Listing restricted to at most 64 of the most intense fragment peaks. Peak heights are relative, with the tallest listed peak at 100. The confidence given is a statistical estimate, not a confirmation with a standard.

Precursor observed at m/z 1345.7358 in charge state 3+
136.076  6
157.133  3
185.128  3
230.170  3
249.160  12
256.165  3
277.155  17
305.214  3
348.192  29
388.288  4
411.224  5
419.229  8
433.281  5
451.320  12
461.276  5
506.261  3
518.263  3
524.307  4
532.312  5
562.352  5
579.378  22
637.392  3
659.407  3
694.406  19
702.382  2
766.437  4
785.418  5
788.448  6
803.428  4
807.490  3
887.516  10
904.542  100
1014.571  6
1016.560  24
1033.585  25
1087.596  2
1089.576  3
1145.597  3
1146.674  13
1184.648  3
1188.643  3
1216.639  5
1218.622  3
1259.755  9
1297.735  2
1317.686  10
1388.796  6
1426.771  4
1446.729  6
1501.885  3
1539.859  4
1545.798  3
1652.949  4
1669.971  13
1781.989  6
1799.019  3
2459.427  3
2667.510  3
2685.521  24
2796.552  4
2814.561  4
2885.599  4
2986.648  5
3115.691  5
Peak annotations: y1 451.320, y2 579.378, y3 694.406, y4 807.490, y5 904.542, y6 1033.585, y7 1146.674, y8 1259.755, y9 1388.796, y10 1501.885, y12 1669.971, y13 1799.019, y16 2459.427, y18 2685.521, y19 2814.561, y20 2885.599, y21 2986.648, y22 3115.691, b2 277.155, b3 348.192, b4 461.276, b5 532.312, y2-NH3 562.352, y5-NH3 887.516, y6-NH3 1016.560, y12-NH3 1652.949, y13-NH3 1781.989, y18-H2O 2667.510, y19-H2O 2796.552, b7-H2O 702.382, b8-H2O 803.428, a2 249.160, a4 433.281, internal IA-CO 157.133, internal IA 185.128, internal AIA 256.165, internal EPAL 411.224, internal PALEL 524.307, internal PALELL 637.392, internal PEK[TMTpro] 659.407, internal EPEK[TMTpro] 788.448, imm. Y 136.076, intact tag 305.214
Top hit: YIAIASTTVETAEPEK[TMTpro]EVEPALELLEPIDQK[TMTpro]
Confidence in the match: 0.99
Mods: a TMTpro tag on K16 and a TMTpro tag on K31
Chemical formula: C169[13C]14H298N36[15N]4O60
Precursor mass error: +0.2 ppm
Bond coverage: 22 of 30
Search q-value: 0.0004
Source protein: Rab GDP dissociation inhibitor alpha (Gdi1, P50398)
Neutral mass: 4034.186 Da
Order not shown by the fragments: Y1-I2, S6-V9, P14-E15, K16-V18, P20-A21

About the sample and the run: Species sampled: Rattus norvegicus. The enzyme used for digestion was trypsin. Tandem mass spectra were obtained on Q Exactive HF.